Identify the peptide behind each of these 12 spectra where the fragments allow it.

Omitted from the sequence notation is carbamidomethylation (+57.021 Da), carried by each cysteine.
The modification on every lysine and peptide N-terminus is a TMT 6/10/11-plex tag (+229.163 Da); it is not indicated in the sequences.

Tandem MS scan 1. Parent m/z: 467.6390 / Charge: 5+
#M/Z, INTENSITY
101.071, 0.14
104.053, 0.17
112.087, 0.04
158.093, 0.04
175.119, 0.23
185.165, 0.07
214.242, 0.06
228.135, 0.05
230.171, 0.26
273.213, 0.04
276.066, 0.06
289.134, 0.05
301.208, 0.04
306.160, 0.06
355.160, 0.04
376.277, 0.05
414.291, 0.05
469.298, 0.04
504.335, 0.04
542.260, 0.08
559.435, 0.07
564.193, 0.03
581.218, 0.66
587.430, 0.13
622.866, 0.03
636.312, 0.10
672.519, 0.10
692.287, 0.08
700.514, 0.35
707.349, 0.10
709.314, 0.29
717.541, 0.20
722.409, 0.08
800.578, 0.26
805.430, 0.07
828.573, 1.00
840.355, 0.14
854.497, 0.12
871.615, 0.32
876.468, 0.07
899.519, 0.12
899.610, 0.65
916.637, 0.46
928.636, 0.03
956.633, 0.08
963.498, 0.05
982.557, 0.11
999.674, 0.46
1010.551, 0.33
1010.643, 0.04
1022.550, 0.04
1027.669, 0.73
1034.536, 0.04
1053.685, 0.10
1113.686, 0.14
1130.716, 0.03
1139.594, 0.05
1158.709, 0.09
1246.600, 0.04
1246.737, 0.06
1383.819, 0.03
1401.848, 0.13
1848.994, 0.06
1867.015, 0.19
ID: no confident match

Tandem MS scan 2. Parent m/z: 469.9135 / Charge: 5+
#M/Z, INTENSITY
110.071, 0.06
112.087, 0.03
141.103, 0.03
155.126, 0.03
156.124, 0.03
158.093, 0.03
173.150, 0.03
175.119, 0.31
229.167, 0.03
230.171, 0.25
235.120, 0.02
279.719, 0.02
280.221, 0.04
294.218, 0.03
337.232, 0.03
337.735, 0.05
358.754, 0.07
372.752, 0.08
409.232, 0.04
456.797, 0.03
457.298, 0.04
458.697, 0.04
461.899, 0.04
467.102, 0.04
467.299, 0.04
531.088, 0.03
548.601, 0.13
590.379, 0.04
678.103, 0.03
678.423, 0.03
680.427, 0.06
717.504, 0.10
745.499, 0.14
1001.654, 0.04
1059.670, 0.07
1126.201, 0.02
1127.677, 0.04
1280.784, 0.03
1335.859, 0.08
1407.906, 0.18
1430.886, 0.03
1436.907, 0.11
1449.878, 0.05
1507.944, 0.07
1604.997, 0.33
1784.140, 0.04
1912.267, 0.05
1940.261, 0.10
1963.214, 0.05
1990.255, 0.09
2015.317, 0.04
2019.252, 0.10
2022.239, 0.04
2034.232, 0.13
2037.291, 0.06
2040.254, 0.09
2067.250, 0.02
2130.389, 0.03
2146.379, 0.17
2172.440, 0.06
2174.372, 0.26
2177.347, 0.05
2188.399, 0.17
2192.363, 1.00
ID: unassigned

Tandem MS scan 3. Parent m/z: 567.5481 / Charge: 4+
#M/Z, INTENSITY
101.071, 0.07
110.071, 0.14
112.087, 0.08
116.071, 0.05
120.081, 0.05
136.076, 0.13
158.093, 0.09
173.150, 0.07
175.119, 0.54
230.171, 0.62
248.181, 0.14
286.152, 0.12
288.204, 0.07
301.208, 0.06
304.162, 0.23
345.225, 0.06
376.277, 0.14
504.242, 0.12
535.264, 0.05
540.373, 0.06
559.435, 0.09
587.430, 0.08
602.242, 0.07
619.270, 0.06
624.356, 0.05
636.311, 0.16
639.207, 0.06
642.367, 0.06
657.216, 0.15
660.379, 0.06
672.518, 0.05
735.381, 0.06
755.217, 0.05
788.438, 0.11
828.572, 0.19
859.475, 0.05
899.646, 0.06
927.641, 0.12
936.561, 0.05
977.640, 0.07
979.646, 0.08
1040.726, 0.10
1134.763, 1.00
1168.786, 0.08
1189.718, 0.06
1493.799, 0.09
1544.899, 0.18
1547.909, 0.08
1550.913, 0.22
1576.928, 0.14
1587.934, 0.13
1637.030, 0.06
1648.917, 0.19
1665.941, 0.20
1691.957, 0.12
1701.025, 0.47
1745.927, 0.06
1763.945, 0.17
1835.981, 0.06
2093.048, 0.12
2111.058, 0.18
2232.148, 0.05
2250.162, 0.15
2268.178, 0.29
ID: unknown

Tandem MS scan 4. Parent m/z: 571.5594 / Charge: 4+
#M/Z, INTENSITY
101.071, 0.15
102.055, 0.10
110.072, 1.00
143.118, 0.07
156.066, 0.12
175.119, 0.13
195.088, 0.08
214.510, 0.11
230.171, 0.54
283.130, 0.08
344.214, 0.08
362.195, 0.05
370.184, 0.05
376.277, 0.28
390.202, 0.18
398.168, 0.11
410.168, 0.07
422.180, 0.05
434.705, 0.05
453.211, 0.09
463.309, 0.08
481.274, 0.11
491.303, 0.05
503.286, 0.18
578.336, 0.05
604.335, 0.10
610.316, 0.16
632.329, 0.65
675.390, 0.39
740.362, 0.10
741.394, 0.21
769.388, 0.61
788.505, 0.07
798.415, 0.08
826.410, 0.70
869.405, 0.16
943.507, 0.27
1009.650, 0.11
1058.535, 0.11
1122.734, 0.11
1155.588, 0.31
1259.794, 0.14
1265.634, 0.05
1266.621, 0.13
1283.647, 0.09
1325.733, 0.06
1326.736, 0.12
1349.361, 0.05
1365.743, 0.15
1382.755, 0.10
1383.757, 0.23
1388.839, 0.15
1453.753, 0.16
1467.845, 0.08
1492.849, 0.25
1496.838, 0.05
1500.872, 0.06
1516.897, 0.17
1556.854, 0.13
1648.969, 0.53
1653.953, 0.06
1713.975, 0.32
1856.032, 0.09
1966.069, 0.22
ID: none found

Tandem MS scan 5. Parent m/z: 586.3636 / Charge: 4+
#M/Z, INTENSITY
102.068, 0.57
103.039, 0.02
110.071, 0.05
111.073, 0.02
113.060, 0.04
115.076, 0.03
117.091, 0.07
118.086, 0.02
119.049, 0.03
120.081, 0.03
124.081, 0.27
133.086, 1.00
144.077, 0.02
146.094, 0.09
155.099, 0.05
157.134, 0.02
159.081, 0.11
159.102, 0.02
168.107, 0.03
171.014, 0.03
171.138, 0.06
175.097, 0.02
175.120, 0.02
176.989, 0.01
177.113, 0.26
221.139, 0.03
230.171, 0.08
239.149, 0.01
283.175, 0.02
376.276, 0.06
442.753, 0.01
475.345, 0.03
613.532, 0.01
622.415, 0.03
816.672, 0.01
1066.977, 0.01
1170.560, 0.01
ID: no reliable match

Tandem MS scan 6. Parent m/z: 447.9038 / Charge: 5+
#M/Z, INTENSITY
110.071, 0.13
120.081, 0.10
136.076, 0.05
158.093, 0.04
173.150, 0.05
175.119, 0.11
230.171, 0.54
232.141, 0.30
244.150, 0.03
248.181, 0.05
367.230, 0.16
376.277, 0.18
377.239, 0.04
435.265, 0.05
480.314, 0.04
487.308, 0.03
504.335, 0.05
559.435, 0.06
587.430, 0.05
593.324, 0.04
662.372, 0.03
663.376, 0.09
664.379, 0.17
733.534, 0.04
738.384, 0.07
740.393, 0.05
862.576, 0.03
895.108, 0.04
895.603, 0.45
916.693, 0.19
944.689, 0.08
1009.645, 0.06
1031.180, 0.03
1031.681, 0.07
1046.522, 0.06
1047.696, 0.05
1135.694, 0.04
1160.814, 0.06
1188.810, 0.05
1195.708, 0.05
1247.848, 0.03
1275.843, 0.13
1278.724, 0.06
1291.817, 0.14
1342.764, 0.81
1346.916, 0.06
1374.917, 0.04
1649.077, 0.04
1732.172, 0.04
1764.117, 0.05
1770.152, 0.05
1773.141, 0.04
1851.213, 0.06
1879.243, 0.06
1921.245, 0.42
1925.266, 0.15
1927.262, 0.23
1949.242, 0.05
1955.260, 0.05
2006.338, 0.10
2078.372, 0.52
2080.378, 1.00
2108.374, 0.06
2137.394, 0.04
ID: KKPFSVKQK
Chance of being right: 0.95
Peak assignments: 376.277 is y1 +K, 504.335 is y2 +Q, 1047.696 is y5 +SVK, 1291.817 is y7 +PF, 1649.077 is y8 +K, 587.430 is b1 +K, 944.689 is b2 +K, 1188.810 is b4 +PF, 1275.843 is b5 +S, 1374.917 is b6 +V, 1732.172 is b7 +K, 487.308 is y2-NH3, 559.435 is a1, 916.693 is a2, 1160.814 is a4, 1247.848 is a5, 1346.916 is a6, 120.081 is imm(F), 230.171 is whole tag

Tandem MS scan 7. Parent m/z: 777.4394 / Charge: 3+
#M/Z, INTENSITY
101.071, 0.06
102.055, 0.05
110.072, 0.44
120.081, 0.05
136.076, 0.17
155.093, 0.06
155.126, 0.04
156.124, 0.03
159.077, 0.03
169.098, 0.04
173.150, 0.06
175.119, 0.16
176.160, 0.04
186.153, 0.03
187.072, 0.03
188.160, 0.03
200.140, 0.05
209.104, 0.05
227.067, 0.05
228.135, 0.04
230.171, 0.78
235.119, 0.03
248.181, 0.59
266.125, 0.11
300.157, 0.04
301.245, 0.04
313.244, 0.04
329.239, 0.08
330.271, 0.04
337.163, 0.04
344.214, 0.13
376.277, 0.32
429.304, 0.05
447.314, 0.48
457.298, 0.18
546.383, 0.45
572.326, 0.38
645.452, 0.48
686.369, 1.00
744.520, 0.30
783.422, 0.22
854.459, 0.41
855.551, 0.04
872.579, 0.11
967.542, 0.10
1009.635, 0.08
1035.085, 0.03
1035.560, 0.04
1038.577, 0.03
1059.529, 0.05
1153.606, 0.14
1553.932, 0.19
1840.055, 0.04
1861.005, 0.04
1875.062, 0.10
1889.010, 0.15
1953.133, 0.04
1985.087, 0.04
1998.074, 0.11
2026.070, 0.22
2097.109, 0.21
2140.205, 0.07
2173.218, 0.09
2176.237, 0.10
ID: no peptide assigned

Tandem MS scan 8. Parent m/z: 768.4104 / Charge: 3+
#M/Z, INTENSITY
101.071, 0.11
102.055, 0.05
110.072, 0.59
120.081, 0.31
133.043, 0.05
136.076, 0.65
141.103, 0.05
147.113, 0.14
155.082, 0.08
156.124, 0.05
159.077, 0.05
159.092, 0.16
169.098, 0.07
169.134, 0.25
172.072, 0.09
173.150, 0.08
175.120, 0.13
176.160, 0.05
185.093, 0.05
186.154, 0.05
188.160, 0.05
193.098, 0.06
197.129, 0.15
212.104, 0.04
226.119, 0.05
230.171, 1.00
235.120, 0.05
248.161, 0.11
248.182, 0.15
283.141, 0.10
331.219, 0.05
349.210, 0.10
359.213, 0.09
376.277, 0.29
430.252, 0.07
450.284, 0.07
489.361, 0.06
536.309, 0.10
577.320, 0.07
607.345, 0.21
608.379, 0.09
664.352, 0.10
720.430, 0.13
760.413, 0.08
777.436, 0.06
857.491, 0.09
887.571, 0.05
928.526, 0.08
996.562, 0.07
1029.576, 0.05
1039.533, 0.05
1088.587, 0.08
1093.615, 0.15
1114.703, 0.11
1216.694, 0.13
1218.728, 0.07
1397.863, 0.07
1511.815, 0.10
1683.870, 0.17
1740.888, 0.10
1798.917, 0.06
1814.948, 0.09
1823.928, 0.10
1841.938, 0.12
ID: no reliable match

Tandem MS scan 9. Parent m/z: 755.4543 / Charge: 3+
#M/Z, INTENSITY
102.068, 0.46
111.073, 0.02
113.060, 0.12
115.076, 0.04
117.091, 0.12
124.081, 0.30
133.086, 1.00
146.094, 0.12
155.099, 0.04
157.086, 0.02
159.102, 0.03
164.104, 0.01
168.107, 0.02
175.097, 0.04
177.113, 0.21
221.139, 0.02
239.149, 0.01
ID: no reliable match

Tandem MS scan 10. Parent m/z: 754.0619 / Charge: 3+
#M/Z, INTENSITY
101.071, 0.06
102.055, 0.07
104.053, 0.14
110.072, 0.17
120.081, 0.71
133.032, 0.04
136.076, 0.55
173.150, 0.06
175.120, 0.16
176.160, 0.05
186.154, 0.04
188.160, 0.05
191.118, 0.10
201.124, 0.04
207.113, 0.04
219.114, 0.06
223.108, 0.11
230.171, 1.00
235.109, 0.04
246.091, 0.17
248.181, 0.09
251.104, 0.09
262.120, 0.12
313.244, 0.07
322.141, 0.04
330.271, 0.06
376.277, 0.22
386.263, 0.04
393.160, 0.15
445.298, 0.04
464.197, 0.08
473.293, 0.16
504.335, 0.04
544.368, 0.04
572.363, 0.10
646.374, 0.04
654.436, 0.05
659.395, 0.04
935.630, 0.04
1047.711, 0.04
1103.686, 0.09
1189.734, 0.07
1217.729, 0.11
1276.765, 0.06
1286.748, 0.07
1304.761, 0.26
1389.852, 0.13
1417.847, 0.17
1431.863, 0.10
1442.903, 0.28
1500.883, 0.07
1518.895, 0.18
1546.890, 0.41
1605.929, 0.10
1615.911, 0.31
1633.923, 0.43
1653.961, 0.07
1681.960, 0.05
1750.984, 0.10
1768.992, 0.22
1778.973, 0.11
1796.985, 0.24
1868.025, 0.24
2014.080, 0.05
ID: unassigned

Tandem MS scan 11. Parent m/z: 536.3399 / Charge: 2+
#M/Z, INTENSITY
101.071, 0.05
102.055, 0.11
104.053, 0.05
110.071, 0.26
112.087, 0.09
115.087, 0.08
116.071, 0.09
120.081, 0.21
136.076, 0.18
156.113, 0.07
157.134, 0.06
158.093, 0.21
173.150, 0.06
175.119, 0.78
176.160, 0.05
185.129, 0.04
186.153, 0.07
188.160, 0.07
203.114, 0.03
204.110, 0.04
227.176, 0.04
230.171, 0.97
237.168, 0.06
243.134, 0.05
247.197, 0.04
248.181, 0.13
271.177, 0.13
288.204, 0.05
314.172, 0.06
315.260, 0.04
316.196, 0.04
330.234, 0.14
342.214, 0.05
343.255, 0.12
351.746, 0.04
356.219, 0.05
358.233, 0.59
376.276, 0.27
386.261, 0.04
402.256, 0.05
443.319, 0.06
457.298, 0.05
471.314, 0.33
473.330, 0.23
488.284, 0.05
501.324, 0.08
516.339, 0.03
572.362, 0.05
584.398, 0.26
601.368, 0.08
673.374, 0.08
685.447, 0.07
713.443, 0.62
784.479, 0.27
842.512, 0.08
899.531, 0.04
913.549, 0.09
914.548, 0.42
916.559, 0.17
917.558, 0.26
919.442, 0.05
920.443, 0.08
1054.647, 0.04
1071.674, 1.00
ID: QILEALR
Chance of being right: 0.40
Runners-up: QLLEALR, probability 0.40
I/L variants: identical fragment masses.
Peak assignments, assuming the first: 175.119 is y1 +R, 288.204 is y2 +L, 488.284 is y4 +EA, 601.368 is y5 +L, 358.233 is b1 +Q, 471.314 is b2 +I, 584.398 is b3 +L, 713.443 is b4 +E, 784.479 is b5 +A, 158.093 is y1-NH3, 271.177 is y2-NH3, 342.214 is y3-NH3, 330.234 is a1, 443.319 is a2, 685.447 is a4, 1071.674 is precursor, 314.172 is internal LEA, 356.219 is internal ILE, 101.071 is imm(Q), 102.055 is imm(E), 112.087 is imm(R-NH3), 230.171 is whole tag

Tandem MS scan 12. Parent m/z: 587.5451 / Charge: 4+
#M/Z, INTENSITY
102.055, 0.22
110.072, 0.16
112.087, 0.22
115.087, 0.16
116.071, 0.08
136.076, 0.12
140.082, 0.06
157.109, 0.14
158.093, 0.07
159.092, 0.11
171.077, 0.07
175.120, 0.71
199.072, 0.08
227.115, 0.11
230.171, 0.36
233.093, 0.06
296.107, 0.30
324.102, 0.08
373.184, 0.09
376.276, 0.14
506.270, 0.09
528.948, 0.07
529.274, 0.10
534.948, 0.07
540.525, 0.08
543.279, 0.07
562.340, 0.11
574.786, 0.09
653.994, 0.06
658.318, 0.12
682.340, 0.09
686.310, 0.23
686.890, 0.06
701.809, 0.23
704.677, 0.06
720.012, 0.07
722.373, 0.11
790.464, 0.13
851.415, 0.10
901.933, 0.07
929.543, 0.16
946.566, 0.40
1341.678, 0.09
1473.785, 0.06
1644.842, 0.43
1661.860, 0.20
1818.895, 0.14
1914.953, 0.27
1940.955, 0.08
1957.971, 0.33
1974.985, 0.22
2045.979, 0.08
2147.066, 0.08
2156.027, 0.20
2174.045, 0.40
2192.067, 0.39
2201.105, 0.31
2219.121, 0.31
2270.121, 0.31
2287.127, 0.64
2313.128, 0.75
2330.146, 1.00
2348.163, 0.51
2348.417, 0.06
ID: SPDESHRMWRFSGQIER
Chance of being right: 0.60
Peak assignments: 175.120 is y1 +R, 534.948 is y12 3+, 1818.895 is y14 +ES, 529.274 is b3 +SPD, 658.318 is b4 +E, 901.933 is b13 2+, 157.109 is y1-H2O, 158.093 is y1-NH3, 2156.027 is b16-NH3, 102.055 is imm(E), 110.072 is imm(H), 112.087 is imm(R-NH3), 159.092 is imm(W), 230.171 is whole tag

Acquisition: In terms of species, the sample is from Homo sapiens. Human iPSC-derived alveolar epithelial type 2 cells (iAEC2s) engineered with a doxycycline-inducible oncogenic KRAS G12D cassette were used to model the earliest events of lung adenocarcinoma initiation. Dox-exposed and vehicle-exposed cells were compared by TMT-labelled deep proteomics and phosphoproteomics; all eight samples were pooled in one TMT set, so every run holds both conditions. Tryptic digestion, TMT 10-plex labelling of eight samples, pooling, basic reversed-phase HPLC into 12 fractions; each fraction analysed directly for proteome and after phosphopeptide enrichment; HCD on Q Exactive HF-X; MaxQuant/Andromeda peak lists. Peptides were produced with trypsin as the protease. Instrument = Q Exactive HF-X. Processing: isotope clusters collapsed and converted to charge 1; other peaks left as measured.